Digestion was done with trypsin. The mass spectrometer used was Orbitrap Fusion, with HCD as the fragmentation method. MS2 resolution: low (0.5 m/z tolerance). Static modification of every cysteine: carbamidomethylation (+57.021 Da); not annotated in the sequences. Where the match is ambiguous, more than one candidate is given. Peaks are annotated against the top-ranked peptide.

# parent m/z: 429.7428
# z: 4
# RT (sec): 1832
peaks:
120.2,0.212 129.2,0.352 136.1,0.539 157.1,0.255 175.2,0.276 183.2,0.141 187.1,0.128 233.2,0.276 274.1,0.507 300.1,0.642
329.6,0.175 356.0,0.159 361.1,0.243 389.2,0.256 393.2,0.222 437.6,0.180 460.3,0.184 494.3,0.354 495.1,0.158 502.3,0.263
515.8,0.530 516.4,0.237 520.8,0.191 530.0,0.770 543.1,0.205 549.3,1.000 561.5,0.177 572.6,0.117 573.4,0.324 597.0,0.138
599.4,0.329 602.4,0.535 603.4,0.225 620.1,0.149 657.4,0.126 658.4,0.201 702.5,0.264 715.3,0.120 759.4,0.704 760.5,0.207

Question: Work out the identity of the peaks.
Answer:
y1 175.2
y2 361.1
y3 460.3
y4 561.5
y5 658.4
y10²⁺ 597.0
y15³⁺ 549.3
b2 129.2
b8²⁺ 389.2
b11²⁺ 530.0
b13-H2O²⁺ 620.1

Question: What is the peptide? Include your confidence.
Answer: {"AGARPAPRPPSPTVWR": 0.99}

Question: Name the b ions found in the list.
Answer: b2, b8 and b11.

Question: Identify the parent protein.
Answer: Pseudouridine synthase (KEC54_21785, A0AAX3WC06), residues 330 to 345.

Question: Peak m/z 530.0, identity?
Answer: The peak at m/z 530.0 is b11²⁺: the first 11 residues (AGARPAPRPPS), charge 2+.